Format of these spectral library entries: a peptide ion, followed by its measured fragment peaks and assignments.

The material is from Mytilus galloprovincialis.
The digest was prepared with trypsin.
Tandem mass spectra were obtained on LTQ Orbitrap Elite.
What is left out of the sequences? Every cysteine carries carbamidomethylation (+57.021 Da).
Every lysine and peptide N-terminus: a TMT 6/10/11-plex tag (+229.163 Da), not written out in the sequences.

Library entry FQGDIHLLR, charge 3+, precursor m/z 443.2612
110.071[0.98] = imm. H
120.081[0.18] = imm. F
156.113[0.04]
159.092[0.07]
166.061[0.11]
175.119[0.46] = y1
178.134[0.04]
199.181[0.10] = int LL-CO
223.155[0.24] = int IH-CO
227.176[0.06] = int LL
230.170[0.34] = cleaved tag
251.151[0.26] = int IH
253.254[0.31]
257.255[0.19]
257.268[0.12]
259.262[0.16]
259.275[0.13]
261.269[0.17]
271.177[0.12] = y2-NH3
288.203[0.26] = y2
315.177[0.11]
346.224[0.05]
349.245[0.13] = a1
376.276[0.04]
377.239[0.27] = b1
384.261[0.05] = y3-NH3
394.265[0.17]
401.287[0.69] = y3
411.271[0.04]
473.329[0.04]
505.298[0.16] = b2
521.319[0.08] = y4-NH3
538.346[0.60] = y4
562.320[0.12] = b3
605.362[0.19]
651.428[0.05] = y5
660.320[0.08] = b4-NH3
677.347[1.00] = b4
762.440[0.07]
823.476[0.09] = y7
Certainty: confident

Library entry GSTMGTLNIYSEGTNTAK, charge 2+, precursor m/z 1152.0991
136.075[0.03] = imm. Y
188.159[0.06]
228.134[0.05] = int LN
230.170[0.55] = cleaved tag
251.247[0.29]
253.253[0.55]
257.254[0.42]
257.267[0.37]
259.196[0.03] = a1
259.261[0.42]
259.274[1.00]
287.191[0.09] = b1
346.228[0.08] = a2
351.310[0.03]
374.223[0.12] = b2
376.275[0.22] = y1
447.275[0.13] = a3
447.311[0.15] = y2
475.270[0.22] = b3
548.359[0.09] = y3
578.315[0.10] = a4
606.310[0.14] = b4
662.401[0.08] = y4
663.331[0.22] = b5
720.348[0.05]
736.384[0.19] = a6
746.367[0.06] = b6-H2O
764.379[0.35] = b6
820.469[0.12] = y6
849.465[0.09] = a7
877.463[0.17] = b7
946.483[0.05]
949.512[0.04] = y7
963.510[0.10] = a8
991.504[0.48] = b8
1036.543[0.10] = y8
1076.597[0.04] = a9
1104.590[0.12] = b9
1199.608[0.11] = y9
1267.651[0.04] = b10
Certainty: confident

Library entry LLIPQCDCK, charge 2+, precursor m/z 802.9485
110.071[0.04]
173.149[0.06]
186.153[0.06]
188.160[0.05]
226.119[0.08]
229.168[0.04]
230.170[1.00] = cleaved tag
248.182[0.03]
251.248[0.68]
253.242[0.63]
253.255[0.59]
255.249[0.60]
255.261[0.54]
257.255[0.50]
259.262[0.50]
259.274[0.43]
261.269[0.45]
315.260[0.31] = a1
342.252[0.03]
342.271[0.04]
343.254[0.73] = b1
351.313[0.04]
376.276[0.12] = y1
428.344[0.18] = a2
445.802[0.03]
455.357[0.03]
456.339[0.80] = b2
473.330[0.07]
535.309[0.04]
536.307[0.25] = y2
541.429[0.08] = a3
569.422[0.19] = b3
651.334[0.05] = y3
808.426[0.05]
811.365[0.10] = y4
879.353[0.03]
922.393[0.04] = y5-NH3
939.419[0.06] = y5
1036.475[0.64] = y6
1149.560[0.04] = y7
Certainty: confident